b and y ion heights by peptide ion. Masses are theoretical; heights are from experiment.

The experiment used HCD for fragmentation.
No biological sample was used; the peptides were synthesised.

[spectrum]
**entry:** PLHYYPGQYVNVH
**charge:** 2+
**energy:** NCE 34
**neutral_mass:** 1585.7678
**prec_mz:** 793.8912
M/Z  Height  assignment
156.077  999  y1
211.144  19  b2
255.145  172  y2
348.203  411  b3
369.188  203  y3
468.257  59  y4
478.735  95  b8²⁺
511.266  233  b4
560.267  59  b9²⁺
631.320  66  y5
674.330  181  b5
688.823  40  y11²⁺
759.378  53  y6
771.382  19  b6
816.400  31  y7
828.404  23  b7
913.453  320  y8
956.462  134  b8
1076.516  152  y9
1119.526  78  b9
1218.594  31  b10
1239.579  68  y10
1332.637  37  b11
1431.706  24  b12

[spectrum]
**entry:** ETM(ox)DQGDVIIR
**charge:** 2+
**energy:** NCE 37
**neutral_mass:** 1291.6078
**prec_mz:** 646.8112
M/Z  Height  assignment
175.119  566  y1
231.098  34  b2
288.203  339  y2
378.133  12  b3
401.287  383  y3
500.355  773  y4
531.766  6  y9²⁺
615.382  179  y5
672.404  999  y6
800.462  530  y7
915.489  573  y8
1062.525  31  y9

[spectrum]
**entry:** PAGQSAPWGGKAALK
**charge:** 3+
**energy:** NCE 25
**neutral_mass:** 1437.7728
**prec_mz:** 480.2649
M/Z  Height  assignment
147.113  210  y1
169.097  239  b2
226.119  52  b3
260.197  27  y2
294.197  26  y6²⁺
322.708  97  y7²⁺
331.234  11  y3
354.177  166  b4
402.271  27  y4
441.209  129  b5
464.274  999  y9²⁺
499.793  71  y10²⁺
512.246  331  b6
543.309  108  y11²⁺
554.780  41  b12²⁺
587.388  72  y6
590.299  91  b13²⁺
607.338  150  y12²⁺
609.299  91  b7
635.849  601  y13²⁺
644.409  388  y7
646.841  45  b14²⁺
671.367  384  y14²⁺
830.488  139  y8
927.541  238  y9

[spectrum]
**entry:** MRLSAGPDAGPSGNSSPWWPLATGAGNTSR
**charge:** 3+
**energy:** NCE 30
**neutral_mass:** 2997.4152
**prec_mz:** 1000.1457
M/Z  Height  assignment
175.119  34  y1
201.120  7  b3²⁺
262.151  12  y2
288.149  22  b2
363.199  13  y3
401.233  13  b3
477.242  9  y4
488.265  12  b4
522.775  71  y11²⁺
534.263  43  y5
559.302  25  b5
599.288  9  b13²⁺
605.300  32  y6
615.815  51  y12²⁺
616.324  51  b6
656.309  10  b14²⁺
662.322  119  y7
699.825  11  b15²⁺
743.341  18  b16²⁺
757.381  14  y14²⁺
763.369  185  y8
791.868  14  b17²⁺
828.403  164  b8
834.406  204  y9
884.907  21  b18²⁺
899.440  63  b9
901.434  15  y17²⁺
947.490  109  y10
956.462  94  b10
977.947  18  b19²⁺
1044.543  999  y11
1140.547  30  b12
1197.568  19  b13
1197.568  19  b24²⁺
1220.568  8  y25²⁺
1230.623  112  y12
1311.611  27  b14
1398.643  17  b15
1416.702  25  y13
1485.675  84  b16
1513.755  81  y14
1600.787  16  y15
1768.807  22  b18
1954.886  8  b19

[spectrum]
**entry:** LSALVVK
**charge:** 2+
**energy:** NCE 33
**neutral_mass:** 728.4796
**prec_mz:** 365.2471
M/Z  Height  assignment
147.113  500  y1
201.123  391  b2
246.181  510  y2
272.160  602  b3
345.250  230  y3
458.334  175  y4
484.313  33  b5
529.371  440  y5
616.403  999  y6

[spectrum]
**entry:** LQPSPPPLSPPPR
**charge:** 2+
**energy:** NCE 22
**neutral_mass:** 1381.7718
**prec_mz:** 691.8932
M/Z  Height  assignment
242.150  241  b2
426.235  39  b4
430.753  5  y8²⁺
466.277  39  y4
479.279  423  y9²⁺
522.795  15  y10²⁺
523.287  5  b5
553.309  6  y5
571.322  999  y11²⁺
635.351  5  y12²⁺
763.446  6  y7
860.499  15  y8
917.509  14  b9
957.552  123  y9
1044.584  8  y10
1141.636  366  y11

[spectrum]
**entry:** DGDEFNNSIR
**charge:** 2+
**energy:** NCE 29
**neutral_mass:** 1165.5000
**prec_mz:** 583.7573
M/Z  Height  assignment
173.056  326  b2
175.119  261  y1
288.083  643  b3
288.203  133  y2
375.235  242  y3
375.698  19  y6²⁺
417.125  160  b4
489.278  252  y4
564.194  34  b5
603.321  830  y5
750.389  999  y6
879.432  392  y7
994.459  112  y8